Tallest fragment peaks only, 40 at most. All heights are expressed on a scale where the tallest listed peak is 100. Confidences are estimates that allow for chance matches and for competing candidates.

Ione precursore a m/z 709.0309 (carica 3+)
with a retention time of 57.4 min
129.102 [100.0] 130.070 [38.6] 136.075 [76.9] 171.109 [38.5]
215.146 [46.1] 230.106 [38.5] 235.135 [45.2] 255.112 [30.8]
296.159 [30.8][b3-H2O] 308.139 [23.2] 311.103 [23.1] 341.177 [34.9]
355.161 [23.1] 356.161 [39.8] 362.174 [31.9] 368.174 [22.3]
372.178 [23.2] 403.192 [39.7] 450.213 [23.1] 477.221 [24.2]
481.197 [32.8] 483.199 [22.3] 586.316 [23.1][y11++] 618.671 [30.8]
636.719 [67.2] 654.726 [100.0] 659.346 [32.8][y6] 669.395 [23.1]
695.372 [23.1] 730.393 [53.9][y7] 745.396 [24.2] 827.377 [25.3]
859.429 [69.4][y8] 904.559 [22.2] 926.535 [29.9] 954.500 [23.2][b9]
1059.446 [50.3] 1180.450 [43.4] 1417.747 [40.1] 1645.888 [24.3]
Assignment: ELAGVNDRVQLAEAGAELNR (prob. 60%)

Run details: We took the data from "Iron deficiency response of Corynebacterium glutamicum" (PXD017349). Species: Corynebacterium glutamicum ATCC 13032. Conditions of this sample: strain: ATCC 13032; genotype: wild type; material: cells; medium: glucose minimal medium; time: late exponential phase; treatment: regular iron; dose: 36 µM iron. Digestion of the proteins employed trypsin. The instrument used was TripleTOF 6600.